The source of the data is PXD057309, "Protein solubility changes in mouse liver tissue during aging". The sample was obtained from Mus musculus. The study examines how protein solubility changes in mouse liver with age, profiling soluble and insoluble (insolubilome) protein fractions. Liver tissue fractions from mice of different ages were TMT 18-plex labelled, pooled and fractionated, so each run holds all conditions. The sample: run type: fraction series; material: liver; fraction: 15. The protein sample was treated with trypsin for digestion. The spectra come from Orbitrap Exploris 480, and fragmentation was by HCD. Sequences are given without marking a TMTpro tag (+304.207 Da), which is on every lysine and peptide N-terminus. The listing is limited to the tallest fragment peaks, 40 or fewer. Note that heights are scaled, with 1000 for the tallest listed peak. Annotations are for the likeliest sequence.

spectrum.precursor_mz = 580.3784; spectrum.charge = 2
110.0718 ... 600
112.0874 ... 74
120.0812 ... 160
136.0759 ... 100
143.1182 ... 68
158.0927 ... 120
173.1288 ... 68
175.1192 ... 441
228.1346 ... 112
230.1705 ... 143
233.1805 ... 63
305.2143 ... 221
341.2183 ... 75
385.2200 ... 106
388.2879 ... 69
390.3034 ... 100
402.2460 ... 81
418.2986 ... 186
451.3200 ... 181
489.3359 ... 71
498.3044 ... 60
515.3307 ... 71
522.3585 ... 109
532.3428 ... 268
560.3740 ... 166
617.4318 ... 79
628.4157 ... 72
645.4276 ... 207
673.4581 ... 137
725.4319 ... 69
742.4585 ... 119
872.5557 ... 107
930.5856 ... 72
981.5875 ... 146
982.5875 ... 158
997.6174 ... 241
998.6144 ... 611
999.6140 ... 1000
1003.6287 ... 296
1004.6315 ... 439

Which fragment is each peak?
112.0874 (immonium R-NH3); 158.0927 (y1-NH3); 175.1192 (y1); 228.1346 (internal LGG); 305.2143 (cleaved tag); 341.2183 (internal NIL); 385.2200 (y4-NH3); 390.3034 (a1); 402.2460 (y4); 418.2986 (b1); 498.3044 (y5-NH3); 515.3307 (y5); 532.3428 (b2); 617.4318 (a3); 628.4157 (y6); 645.4276 (b3); 725.4319 (y7-NH3); 742.4585 (y7); 872.5557 (b6)

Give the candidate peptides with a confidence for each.
LNILGGLR (0.99)

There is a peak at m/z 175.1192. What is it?
That peak, m/z 175.1192, is y1: the last residue (R), charge 1+.

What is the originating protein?
Mitochondrial adenyl nucleotide antiporter SLC25A23 (Slc25a23, Q6GQS1), residues 222 to 229.

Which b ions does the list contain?
b1, b2, b3 and b6.